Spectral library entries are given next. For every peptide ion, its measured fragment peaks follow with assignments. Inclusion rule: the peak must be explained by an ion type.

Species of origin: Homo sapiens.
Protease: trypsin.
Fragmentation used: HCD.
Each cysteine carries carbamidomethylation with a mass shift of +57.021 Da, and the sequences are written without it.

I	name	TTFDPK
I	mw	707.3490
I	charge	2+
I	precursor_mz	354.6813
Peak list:
	120.081	11 "imm(F)"
	129.102	22 "y1-H2O"
	130.086	37 "y1-NH3"
	147.113	19 "y1"
	175.108	25 "a2"
	185.092	7 "b2-H2O"
	203.103	16 "b2"
	221.129	5 "int(TF-CO)"
	226.155	20 "y2-H2O"
	227.139	2 "y2-NH3"
	244.166	100 "y2"
	249.123	2 "int(TF)"
	263.102	4 "int(FD)"
	332.161	3 "b3-H2O"
	359.193	3 "y3"
	364.149	6 "int(TFD)"
	447.187	1 "b4-H2O"
	506.261	8 "y4"
	607.309	6 "y5"
END
Confidence: 99%

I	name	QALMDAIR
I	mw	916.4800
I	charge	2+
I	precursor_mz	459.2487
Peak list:
	157.134	4 "int(AL-CO)"
	172.109	12 "a2"
	175.120	27 "y1"
	182.093	27 "b2-H2O"
	183.077	4 "b2-NH3"
	185.130	3 "int(AL)"
	200.104	11 "b2"
	271.178	2 "y2-NH3"
	288.202	2 "y2"
	295.177	5 "b3-H2O"
	296.161	13 "b3-NH3"
	313.187	4 "b3"
	318.112	2 "int(MDA)"
	359.240	44 "y3"
	450.244	100 "parent-H2O^2"
	474.268	75 "y4"
	541.246	11 "b5-H2O"
	605.309	73 "y5"
	612.283	3 "b6-H2O"
	718.395	64 "y6"
	789.430	11 "y7"
END
Confidence: 99%

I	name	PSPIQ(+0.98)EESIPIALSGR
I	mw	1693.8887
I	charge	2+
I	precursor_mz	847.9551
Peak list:
	157.097	6 "a2"
	167.081	3 "b2-H2O"
	175.119	5 "y1"
	183.149	19 "int(PI-CO)"
	185.092	9 "b2"
	201.124	3 "int(SI)"
	211.144	12 "int(PI)"
	264.135	9 "b3-H2O"
	282.143	2 "b3"
	319.172	8 "y3"
	340.186	15 "int(PIQ(+0.98))"
	367.234	5 "a4"
	395.227	7 "b4"
	427.218	2 "int(SPIQ(+0.98))"
	432.255	5 "y4"
	469.231	9 "int(PIQ(+0.98)E)"
	503.292	7 "y5"
	524.273	9 "b5"
	598.272	12 "int(PIQ(+0.98)EE)"
	616.380	4 "y6"
	653.314	4 "b6"
	685.302	10 "int(PIQ(+0.98)EES)"
	713.430	100 "y7"
	746.898	5 "y14-H2O^2"
	755.908	37 "y14^2"
	782.351	11 "b7"
	799.414	6 "y15^2"
	826.514	15 "y8"
	838.943	5 "parent-H2O^2"
	851.381	4 "b8-H2O"
	869.394	5 "b8"
	913.545	35 "y9"
	964.464	8 "b9-H2O"
	982.475	4 "b9"
	1042.590	24 "y10"
	1171.631	33 "y11"
	1282.649	6 "y12-H2O"
	1300.674	41 "y12"
	1413.767	7 "y13"
	1510.803	9 "y14"
END
Confidence: 99%